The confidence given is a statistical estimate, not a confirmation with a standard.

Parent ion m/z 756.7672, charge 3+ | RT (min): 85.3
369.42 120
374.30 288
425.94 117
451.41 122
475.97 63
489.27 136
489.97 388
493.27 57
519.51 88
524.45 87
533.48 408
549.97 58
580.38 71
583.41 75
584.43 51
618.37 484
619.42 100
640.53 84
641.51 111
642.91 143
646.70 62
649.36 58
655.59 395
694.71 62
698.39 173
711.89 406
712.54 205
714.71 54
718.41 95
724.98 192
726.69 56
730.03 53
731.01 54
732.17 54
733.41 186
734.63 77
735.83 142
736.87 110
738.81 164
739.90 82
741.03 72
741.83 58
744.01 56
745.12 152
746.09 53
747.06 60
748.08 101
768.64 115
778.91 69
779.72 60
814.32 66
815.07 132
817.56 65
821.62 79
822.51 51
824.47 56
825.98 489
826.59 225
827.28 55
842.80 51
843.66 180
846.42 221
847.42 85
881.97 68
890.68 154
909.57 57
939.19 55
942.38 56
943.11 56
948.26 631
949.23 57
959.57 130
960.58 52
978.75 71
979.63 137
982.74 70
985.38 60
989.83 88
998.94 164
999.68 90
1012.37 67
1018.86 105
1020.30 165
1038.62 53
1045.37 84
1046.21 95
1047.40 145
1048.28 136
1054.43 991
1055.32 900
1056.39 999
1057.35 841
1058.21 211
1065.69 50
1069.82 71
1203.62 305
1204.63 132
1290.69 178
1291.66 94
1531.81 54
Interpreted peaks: 374.30 is y3, 489.27 is y4, 618.37 is y5, 733.41 is y6, 846.42 is y7, 959.57 is y8, 1203.62 is y10, 1290.69 is y11, 1531.81 is y13, 369.42 is b1++, 425.94 is b2++, 978.75 is b3, 489.97 is b3++, 1065.69 is b4, 533.48 is b4++, 655.59 is b6++, 711.89 is b7++, 768.64 is b8++, 825.98 is b9++, 890.68 is b10++, 948.26 is b11++, 1012.37 is b12++, 939.19 is b11-H2O++, 1038.62 is b13-H2O++, 619.42 is y5 13C, 847.42 is y7 13C, 960.58 is y8 13C, 1204.63 is y10 13C, 1291.66 is y11 13C
Candidate: (+304.21)-K(+304.21)LQSPFILDEDQAR (0.99)
Elemental formula: C89[13C]14H168N22[15N]4O30 | Monoisotopic mass: 2267.2771 Da | Precursor mass error: +1.2 ppm | Explained intensity: 37% | Bond coverage: 11 of 13 | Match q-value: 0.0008 | Precursor neutral mass: 2267.280 Da

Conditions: The sample derives from Rattus norvegicus. Conditions of this sample: material: neurointermediate lobe of pituitary; strain: Sprague Dawley; fraction: 10. Digest: trypsin. Measured on Orbitrap Fusion Lumos (CID). Fragment m/z values are accurate only to about 0.5.